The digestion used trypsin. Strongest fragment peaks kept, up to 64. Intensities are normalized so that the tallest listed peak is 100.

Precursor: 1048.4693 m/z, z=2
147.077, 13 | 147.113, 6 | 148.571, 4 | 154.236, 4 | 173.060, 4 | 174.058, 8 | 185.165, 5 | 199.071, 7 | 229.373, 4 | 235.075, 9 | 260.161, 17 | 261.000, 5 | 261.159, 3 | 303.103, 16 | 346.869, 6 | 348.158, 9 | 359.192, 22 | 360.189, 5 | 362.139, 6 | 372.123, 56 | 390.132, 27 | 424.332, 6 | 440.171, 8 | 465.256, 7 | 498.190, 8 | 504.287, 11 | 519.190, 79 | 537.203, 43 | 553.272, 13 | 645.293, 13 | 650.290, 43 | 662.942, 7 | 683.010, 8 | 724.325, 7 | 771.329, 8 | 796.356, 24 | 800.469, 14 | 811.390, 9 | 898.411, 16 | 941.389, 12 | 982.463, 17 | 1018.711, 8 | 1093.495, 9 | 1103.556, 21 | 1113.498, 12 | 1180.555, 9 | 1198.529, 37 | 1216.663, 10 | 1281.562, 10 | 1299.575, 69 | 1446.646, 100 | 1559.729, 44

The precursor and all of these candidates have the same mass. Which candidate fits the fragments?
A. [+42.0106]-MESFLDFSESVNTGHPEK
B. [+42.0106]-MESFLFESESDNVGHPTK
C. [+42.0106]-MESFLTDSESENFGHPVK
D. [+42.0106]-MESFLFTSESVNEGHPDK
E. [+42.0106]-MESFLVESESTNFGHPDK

Answer: D
Matched fragment ions of the b and y series: 8 for A, 9 for B, 8 for C, 15 for D and 10 for E.

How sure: secure, 99%
Marked peaks: 147.113 is y1; 174.058 is b1; 261.159 is FL internal; 303.103 is b2; 359.192 is y3; 362.139 is a3; 372.123 is b3-H2O; 390.132 is b3; 519.190 is b4-H2O; 537.203 is b4; 553.272 is y5; 650.290 is b5; 796.356 is y7; 898.411 is b7; 982.463 is y9; 1093.495 is y10-H2O; 1198.529 is y11; 1281.562 is y12-H2O; 1299.575 is y12; 1446.646 is y13; 1559.729 is y14